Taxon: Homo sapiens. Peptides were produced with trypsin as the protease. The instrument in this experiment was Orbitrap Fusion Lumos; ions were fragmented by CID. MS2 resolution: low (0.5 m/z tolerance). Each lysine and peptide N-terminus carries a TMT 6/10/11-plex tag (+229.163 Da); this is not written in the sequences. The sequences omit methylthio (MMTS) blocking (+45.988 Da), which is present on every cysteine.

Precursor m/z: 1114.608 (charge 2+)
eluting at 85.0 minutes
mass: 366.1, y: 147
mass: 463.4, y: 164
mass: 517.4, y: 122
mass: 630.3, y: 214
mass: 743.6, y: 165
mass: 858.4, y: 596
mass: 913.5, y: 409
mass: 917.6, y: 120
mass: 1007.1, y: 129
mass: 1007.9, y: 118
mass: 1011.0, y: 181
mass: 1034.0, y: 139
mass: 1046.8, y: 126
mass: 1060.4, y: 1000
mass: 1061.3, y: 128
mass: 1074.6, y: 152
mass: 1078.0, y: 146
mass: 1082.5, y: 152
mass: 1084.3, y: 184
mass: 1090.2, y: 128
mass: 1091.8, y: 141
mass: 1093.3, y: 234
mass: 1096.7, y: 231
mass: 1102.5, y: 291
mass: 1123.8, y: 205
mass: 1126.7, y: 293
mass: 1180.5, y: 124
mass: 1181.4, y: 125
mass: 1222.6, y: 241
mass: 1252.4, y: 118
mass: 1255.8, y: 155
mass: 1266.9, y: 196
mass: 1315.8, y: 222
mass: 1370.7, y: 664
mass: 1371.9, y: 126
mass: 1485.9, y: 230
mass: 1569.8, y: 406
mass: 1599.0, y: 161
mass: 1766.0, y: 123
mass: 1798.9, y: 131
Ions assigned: 463.4 y2, 517.4 b3, 630.3 b4, 743.6 b5, 858.4 b6, 913.5 y6, 1074.6 a8, 1102.5 b8, 1126.7 y8, 1315.8 b10, 1370.7 y10, 1485.9 y11, 1599.0 y12, 1766.0 b14, 1798.9 y14
Best match: TVSLLDEN(+0.98)NVSSYLSK, 98%
Chemical formula: C92[13C]8H164N20[15N]2O34 | Calculated mass: 2227.1989 Da | Matched intensity: 44% | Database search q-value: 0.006 | Organism: Homo sapiens | Measured neutral mass: 2227.201 Da